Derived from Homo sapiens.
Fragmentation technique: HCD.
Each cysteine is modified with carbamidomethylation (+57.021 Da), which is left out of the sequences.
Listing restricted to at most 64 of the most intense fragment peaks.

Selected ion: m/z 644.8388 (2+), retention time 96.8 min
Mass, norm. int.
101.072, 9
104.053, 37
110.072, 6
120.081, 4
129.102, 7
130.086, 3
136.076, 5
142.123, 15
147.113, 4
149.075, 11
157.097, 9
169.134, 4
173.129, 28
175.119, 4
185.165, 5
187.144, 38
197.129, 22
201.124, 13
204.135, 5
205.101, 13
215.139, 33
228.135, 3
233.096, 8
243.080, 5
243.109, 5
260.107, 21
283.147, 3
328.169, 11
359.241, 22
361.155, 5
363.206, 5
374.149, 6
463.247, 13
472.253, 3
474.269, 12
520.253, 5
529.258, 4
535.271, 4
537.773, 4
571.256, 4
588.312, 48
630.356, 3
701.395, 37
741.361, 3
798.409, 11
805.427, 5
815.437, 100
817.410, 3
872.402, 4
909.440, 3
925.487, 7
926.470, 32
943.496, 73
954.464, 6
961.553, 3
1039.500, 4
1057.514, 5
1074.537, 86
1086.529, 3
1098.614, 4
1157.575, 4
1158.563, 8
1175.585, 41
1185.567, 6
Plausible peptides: {"ITMQNLNDRLA": "low", "LTMQNLNDRLA": "low"}
Leucine and isoleucine cannot be told apart here.
Observed mass: 1287.663 Da
Annotation (first sequence):
* 101.072 = imm(Q)
* 104.053 = imm(M)
* 187.144 = a(2)
* 197.129 = b(2)-H2O
* 205.101 = internal TM-CO
* 215.139 = b(2)
* 228.135 = internal NL
* 233.096 = internal TM
* 243.109 = internal QN
* 260.107 = internal MQ
* 328.169 = b(3)-H2O
* 359.241 = y(3)
* 361.155 = internal TMQ
* 374.149 = internal MQN
* 463.247 = y(8)-H2O^2+
* 472.253 = y(8)^2+
* 474.269 = y(4)
* 529.258 = y(9)-NH3^2+
* 537.773 = y(9)^2+
* 571.256 = b(5)-NH3
* 588.312 = y(5)
* 701.395 = y(6)
* 798.409 = y(7)-NH3
* 815.437 = y(7)
* 925.487 = y(8)-H2O
* 926.470 = y(8)-NH3
* 943.496 = y(8)
* 1057.514 = y(9)-NH3
* 1074.537 = y(9)
* 1086.529 = b(9)
* 1157.575 = y(10)-H2O
* 1158.563 = y(10)-NH3
* 1175.585 = y(10)